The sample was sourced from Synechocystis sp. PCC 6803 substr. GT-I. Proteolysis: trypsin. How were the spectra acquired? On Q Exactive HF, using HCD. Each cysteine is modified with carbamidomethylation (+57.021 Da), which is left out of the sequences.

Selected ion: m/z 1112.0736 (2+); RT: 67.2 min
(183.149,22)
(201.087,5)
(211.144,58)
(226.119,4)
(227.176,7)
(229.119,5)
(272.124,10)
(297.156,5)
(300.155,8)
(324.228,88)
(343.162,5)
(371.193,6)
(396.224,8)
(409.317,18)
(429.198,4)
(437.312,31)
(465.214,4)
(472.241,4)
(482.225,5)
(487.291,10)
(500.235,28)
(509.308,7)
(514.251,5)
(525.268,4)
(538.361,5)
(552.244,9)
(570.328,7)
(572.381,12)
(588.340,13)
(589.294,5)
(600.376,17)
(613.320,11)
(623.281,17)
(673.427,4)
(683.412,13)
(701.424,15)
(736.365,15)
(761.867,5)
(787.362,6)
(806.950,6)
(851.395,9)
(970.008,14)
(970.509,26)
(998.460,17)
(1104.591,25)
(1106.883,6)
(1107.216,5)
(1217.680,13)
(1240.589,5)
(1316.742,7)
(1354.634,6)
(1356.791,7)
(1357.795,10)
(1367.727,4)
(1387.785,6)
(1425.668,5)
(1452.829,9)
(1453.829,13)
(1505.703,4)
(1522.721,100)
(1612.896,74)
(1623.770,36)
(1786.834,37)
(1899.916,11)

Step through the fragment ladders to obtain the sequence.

Precursor: m/z 1112.0736; charge: 2+; neutral mass: 2222.133 Da.

y ladder (C-terminus first), start = water + proton (19.018):
y 465.214: +446.196 = residues not identified by this step
y 552.244: +87.030 = S
y 623.281: +71.037 = A
y 736.365: +113.084 = L/I
y 851.395: +115.030 = D
y 998.460: +147.065 = F
y 1240.589: +242.129 = maybe E + L/I, or K + N; order not shown
y 1354.634: +114.045 = N
y 1425.668: +71.034 = A
y 1522.721: +97.053 = P
y 1623.770: +101.049 = T
y 1786.834: +163.064 = Y
y 1899.916: +113.082 = L/I
Beyond the last y ion, up to the whole peptide (MH+): 323.22 = residues not identified by this step

The b series goes from the N-terminus, and its starting value is a proton (1.007):
b2 211.144: +210.137 = maybe L/I + P; order not shown
b3 324.228: +113.084 = L/I
b4 437.312: +113.084 = L/I
b5 600.376: +163.064 = Y
b6 701.424: +101.048 = T

Partial sequence: [gap 210.137]LLYTPAN[gap 242.129]FDLAS[gap 446.196]. Any L could be I.

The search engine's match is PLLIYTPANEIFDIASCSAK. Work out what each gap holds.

The gap of 210.137 is PL, calculated 210.137.
The gap of 242.129 is EI, calculated 242.127.
The gap of 446.196 is C[Carbamidomethyl]SAK, calculated 446.195.
Peptide mass: 2222.129 Da (calculated).

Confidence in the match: 99%
Peaks accounted for: 465.21 (y4) | 552.24 (y5) | 623.28 (y6) | 736.37 (y7) | 851.40 (y8) | 998.46 (y9) | 1240.59 (y11) | 1354.63 (y12) | 1425.67 (y13) | 1522.72 (y14) | 761.87 (y14²⁺) | 1623.77 (y15) | 1786.83 (y16) | 1899.92 (y17) | 211.14 (b2) | 324.23 (b3) | 437.31 (b4) | 600.38 (b5) | 701.42 (b6) | 1505.70 (y14-NH3) | 683.41 (b6-H2O) | 183.15 (a2) | 409.32 (a4) | 572.38 (a5) | 673.43 (a6) | 227.18 (internal-LL) | 229.12 (internal-DI) | 300.16 (internal-DIA) | 525.27 (internal-PANEI)